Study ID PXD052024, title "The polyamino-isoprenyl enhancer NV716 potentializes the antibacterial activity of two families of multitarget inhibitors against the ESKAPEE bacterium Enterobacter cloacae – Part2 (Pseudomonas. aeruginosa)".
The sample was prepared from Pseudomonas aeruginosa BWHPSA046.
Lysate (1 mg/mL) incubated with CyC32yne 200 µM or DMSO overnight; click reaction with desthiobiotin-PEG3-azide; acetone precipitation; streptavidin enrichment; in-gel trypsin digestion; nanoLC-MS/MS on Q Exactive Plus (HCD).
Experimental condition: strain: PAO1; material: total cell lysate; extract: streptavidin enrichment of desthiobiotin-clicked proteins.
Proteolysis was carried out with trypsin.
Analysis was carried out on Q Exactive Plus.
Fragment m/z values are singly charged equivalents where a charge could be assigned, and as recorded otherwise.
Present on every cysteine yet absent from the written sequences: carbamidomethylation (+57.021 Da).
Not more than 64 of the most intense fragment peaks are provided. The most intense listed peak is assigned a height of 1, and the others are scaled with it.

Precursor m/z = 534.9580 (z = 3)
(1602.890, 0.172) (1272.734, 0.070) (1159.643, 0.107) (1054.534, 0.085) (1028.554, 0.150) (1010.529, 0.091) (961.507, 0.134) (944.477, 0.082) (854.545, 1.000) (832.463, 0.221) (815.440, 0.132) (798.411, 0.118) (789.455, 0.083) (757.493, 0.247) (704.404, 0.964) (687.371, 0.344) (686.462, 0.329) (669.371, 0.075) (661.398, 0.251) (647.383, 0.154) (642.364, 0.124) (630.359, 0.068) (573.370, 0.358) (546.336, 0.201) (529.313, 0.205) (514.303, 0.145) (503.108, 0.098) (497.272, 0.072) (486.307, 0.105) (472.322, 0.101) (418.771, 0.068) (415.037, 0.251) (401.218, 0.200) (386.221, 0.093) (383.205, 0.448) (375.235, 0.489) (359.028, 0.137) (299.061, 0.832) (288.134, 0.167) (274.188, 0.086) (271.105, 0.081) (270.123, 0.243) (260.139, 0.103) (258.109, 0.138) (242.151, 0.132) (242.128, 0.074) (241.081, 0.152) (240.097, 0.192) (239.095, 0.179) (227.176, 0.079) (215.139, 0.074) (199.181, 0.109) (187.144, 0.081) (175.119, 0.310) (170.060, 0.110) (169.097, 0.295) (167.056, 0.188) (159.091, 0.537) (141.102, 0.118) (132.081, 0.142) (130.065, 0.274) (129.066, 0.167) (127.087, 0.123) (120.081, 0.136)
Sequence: WTLLQEQGTK[+43.0058]TVR
Confidence: probable
Theoretical neutral mass: 1601.8526 Da
Precursor mass error: -0.2 ppm
Explained intensity: 48%
Backbone bonds with an ion: 11 of 12
Stretches of unproven order: W1-T2
Annotation: 704.404 y6+, 159.091 imm. W, 375.235 y3+, 383.205 b3-H2O+, 687.371 y6-NH3+, 175.119 y1+, 270.123 b2-H2O+, 832.463 y7+, 529.313 y4-NH3+, 546.336 y4+, 401.218 b3+, 240.097 int(QE-H2O), 288.134 b2+, 647.383 y5+, 514.303 b4+, 258.109 int(QE), 961.507 y8+, 815.440 y7-NH3+, 242.151 int(LQ), 642.364 b5+, 199.181 int(LL-CO), 486.307 a4+, 260.139 a2+, 274.188 y2+, 944.477 y8-NH3+, 187.144 int(TL-CO), 227.176 int(LL), 215.139 int(TL), 630.359 y5-NH3+